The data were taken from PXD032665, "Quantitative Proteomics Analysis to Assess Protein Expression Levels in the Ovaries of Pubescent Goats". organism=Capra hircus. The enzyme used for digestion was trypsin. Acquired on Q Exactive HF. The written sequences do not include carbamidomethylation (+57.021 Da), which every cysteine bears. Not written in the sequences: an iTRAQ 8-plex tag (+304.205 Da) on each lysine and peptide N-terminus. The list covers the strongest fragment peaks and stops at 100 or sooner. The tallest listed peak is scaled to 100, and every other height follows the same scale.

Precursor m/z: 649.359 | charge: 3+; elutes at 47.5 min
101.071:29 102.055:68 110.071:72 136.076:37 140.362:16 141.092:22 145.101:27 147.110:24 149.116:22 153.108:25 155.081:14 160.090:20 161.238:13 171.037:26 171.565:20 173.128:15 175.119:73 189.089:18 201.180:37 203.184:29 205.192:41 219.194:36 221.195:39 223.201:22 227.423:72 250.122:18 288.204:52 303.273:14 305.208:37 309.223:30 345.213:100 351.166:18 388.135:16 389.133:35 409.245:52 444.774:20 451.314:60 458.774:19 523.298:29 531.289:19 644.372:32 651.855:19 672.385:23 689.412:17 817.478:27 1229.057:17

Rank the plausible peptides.
RLDQVEQELNELR
Assignment confidence: 99%

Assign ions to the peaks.
* 101.071 = imm. Q
* 102.055 = imm. E
* 175.119 = y1
* 288.204 = y2
* 345.213 = b3(2+)
* 409.245 = b4(2+)
* 458.774 = b5(2+)
* 523.298 = b6(2+)
* 531.289 = y4
* 644.372 = y5
* 651.855 = b8(2+)
* 689.412 = b3
* 817.478 = b4

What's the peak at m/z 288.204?
The m/z 288.204 peak is y2, meaning the last 2 residues (LR), charge 1+.

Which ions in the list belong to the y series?
y1, y2, y4 and y5.